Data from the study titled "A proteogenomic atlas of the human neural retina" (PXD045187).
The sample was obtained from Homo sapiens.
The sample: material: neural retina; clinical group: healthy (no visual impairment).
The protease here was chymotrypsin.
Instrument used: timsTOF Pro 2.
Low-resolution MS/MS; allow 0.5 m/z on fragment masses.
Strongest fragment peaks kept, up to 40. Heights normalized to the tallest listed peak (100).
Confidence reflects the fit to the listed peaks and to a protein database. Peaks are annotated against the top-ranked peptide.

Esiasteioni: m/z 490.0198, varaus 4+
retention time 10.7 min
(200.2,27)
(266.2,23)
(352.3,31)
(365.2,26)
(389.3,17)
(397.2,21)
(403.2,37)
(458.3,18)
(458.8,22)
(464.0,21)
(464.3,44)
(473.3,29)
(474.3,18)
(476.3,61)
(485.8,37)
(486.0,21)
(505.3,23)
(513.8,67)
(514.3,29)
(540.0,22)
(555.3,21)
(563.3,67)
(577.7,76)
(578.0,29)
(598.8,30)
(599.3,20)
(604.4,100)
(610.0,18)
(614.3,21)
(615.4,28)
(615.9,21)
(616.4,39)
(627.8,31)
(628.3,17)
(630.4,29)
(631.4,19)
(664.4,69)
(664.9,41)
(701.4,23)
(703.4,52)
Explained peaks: y3 at 389.3, y4 at 476.3, y5 at 604.4, y6 at 703.4, y6++ at 352.3, y12++ at 615.9, y13++ at 664.4, y16+++ at 577.7, b3 at 365.2, b5 at 630.4, b10++ at 513.8, b11++ at 563.3, b12++ at 627.8, y4-H2O at 458.3, a2 at 200.2, parent-H2O++++ at 485.8
Peptide: NIHHKPGGGQVEVKSEKL
ID confidence: 99%
Modifications: none
Calculated monoisotopic mass: 1956.0541 Da
Backbone bonds with an ion: 10 of 17
Protein match: Microtubule-associated protein tau (MAPT, P10636)
Protein positions: 644-661
Species: Homo sapiens
Peptide ends: one end was not made by the enzyme
Residues whose order the peaks leave open: N1-I2, H4-K5, G7-Q10, E16-L18